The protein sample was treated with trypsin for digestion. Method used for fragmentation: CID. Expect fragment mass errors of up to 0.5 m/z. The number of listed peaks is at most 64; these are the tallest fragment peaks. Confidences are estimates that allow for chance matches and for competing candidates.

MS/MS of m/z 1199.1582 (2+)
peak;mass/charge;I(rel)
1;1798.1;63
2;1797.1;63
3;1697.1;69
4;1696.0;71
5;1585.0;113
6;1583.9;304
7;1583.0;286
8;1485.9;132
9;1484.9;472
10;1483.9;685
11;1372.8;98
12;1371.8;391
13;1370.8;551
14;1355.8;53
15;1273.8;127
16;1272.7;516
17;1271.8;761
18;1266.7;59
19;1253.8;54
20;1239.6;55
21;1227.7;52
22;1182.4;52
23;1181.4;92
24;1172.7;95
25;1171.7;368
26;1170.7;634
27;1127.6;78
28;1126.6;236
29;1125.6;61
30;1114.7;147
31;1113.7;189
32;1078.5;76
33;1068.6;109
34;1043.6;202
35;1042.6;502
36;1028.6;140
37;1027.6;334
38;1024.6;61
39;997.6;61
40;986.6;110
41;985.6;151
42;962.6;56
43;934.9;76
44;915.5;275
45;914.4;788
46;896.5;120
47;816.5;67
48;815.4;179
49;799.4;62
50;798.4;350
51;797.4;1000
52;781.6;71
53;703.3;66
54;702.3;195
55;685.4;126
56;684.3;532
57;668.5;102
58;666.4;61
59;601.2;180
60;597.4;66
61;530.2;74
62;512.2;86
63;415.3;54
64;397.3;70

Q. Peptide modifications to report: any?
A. Yes, acetylation on the N-terminus.

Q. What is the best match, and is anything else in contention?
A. {"(+42.01)-AEATDATLVLVTGAGGFIATHIVK": 0.99}

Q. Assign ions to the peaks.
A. b8-H2O = 797.4, b9 = 914.4, y13 = 1271.8, y15 = 1483.9, y12 = 1170.7, y14 = 1370.8, b7-H2O = 684.3, y13+i = 1272.7, y10 = 1042.6, y15+i = 1484.9, y14+i = 1371.8, y12+i = 1171.7, b8-H2O+i = 798.4, b10 = 1027.6, y16+i = 1583.9, y16 = 1583.0, b9+i = 915.5, b11 = 1126.6, y10+i = 1043.6, b7 = 702.3, y11 = 1113.7, b6 = 601.2, b8 = 815.4, y9 = 985.6, y11+i = 1114.7, b10+i = 1028.6, b7-H2O+i = 685.4, b9-H2O = 896.5, y9+i = 986.6, y6 = 668.5, b5-H2O = 512.2, b11+i = 1127.6, y19^2 = 934.9, b5 = 530.2, y17 = 1696.0, y7 = 781.6, b4-H2O = 397.3, y17+i = 1697.1, b8+i = 816.5, b7+i = 703.3, y5 = 597.4, y18+i = 1798.1, y18 = 1797.1, y10-H2O = 1024.6, b13-H2O = 1266.7, b4 = 415.3, y13-H2O = 1253.8, b14 = 1355.8, b12 = 1227.7

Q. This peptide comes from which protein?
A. NAD-dependent epimerase/dehydratase domain-containing protein (A0A8W8IFN0), residues 106 to 129 (other genes whose proteins hold it: 2).

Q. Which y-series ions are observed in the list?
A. y5, y6, y7, y9, y10, y11, y12, y13, y14, y15, y16, y17, y18 and y19.

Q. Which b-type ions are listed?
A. b4, b5, b6, b7, b8, b9, b10, b11, b12 and b14.